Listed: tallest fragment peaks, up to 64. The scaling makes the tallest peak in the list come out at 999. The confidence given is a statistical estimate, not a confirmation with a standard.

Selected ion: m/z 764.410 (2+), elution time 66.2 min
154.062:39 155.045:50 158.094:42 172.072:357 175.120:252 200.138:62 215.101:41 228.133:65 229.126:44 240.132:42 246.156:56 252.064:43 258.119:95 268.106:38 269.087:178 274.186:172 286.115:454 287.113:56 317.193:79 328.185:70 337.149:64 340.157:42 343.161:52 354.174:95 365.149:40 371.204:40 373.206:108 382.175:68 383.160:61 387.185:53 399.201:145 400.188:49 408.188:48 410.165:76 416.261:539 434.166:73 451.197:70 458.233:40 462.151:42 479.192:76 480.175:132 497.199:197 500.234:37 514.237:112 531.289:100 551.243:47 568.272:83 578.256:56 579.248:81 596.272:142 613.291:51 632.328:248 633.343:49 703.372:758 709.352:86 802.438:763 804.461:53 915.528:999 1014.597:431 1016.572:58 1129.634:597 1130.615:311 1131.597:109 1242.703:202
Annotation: 175.120 y1, 246.156 y2, 317.193 y3, 416.261 y4, 531.289 y5, 632.328 y6, 703.372 y7, 802.438 y8, 915.528 y9, 1014.597 y10, 1129.634 y11, 1242.703 y12, 172.072 b2, 286.115 b3, 399.201 b4, 613.291 b6, 158.094 y1-NH3, 229.126 y2-NH3, 154.062 b2-H2O, 155.045 b2-NH3, 268.106 b3-H2O, 269.087 b3-NH3, 382.175 b4-NH3, 497.199 b5-NH3, 596.272 b6-NH3, 709.352 b7-NH3, 258.119 a3, 371.204 a4, 200.138 int. NL-CO, 215.101 int. DV, 228.133 int. NL, 328.185 int. LDV, 343.161 int. NLD, 387.185 int. VATD
Proposed peptides:
  NGNLDVLVATDVAAR 99%
Modified residues: none | Molecular formula: C64H110N20O23 | Theoretical neutral mass: 1526.8053 Da | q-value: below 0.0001 | Protein match: DEAD-box ATP-dependent RNA helicase CshA (cshA, P0A4D7) | Taxon: Streptococcus pneumoniae | Order not fixed by the main ion series: N1-G2

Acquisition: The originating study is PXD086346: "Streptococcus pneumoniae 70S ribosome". Sample: Streptococcus pneumoniae TIGR4. Proteins were proteolysed with trypsin. Instrument used: Q Exactive HF.